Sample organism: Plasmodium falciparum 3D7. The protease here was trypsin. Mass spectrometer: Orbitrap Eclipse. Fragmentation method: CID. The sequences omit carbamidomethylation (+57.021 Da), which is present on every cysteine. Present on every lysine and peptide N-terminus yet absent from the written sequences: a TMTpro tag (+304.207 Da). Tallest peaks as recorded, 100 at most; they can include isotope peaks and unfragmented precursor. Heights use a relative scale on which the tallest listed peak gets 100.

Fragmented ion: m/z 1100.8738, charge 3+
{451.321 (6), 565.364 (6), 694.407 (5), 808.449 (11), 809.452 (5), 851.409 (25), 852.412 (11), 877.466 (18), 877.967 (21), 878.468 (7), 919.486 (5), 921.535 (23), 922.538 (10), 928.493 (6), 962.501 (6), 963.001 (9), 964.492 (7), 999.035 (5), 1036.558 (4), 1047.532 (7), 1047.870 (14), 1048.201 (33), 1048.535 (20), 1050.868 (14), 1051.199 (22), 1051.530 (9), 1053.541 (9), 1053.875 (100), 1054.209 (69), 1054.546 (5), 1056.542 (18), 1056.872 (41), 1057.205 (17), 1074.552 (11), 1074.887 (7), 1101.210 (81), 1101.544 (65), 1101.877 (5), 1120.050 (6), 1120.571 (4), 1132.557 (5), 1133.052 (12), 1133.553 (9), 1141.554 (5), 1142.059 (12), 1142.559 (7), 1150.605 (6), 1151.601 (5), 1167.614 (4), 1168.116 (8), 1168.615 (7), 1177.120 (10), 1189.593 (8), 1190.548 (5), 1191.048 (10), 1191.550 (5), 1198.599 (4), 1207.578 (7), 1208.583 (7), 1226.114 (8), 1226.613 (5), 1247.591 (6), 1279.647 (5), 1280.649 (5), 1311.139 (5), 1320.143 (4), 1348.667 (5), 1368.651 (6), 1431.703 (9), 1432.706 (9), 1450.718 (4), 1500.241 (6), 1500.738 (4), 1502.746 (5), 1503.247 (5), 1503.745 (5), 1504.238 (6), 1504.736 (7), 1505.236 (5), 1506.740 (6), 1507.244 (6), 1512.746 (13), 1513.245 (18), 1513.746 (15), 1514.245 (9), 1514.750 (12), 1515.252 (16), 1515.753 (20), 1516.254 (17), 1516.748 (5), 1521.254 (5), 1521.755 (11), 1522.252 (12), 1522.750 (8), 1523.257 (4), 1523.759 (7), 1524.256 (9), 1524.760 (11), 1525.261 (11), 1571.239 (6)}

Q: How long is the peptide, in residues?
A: Its length is 20 residues.

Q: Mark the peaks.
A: 451.32 (y1) | 565.36 (y2) | 694.41 (y3) | 808.45 (y4) | 921.54 (y5) | 1036.56 (y6) | 1150.61 (y7) | 1279.65 (y8) | 1047.53 (y12(2+)) | 851.41 (b5) | 964.49 (b6) | 1207.58 (b8) | 877.47 (b10(2+)) | 1190.55 (b15(2+)) | 1348.67 (y9-H3PO4) | 919.49 (b11-NH3(2+)) | 962.50 (b12-H3PO4(2+)) | 1141.55 (b15-H3PO4(2+)) | 809.45 (y4 M+1) | 852.41 (b5 M+1) | 877.97 (b10(2+) M+1) | 878.47 (b10(2+) M+2) | 922.54 (y5 M+1) | 963.00 (b12-H3PO4(2+) M+1) | 1142.06 (b15-H3PO4(2+) M+1) | 1142.56 (b15-H3PO4(2+) M+2) | 1151.60 (y7 M+1) | 1191.05 (b15(2+) M+1) | 1191.55 (b15(2+) M+2) | 1208.58 (b8 M+1) | 1280.65 (y8 M+1)

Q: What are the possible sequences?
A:
1. TSENDINENKTS[Phospho]ENDINENK, 95%

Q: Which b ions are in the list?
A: b5, b6, b8, b10 and b15.

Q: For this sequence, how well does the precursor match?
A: Calculation gives m/z 1100.8732, hence an error of +0.6 ppm.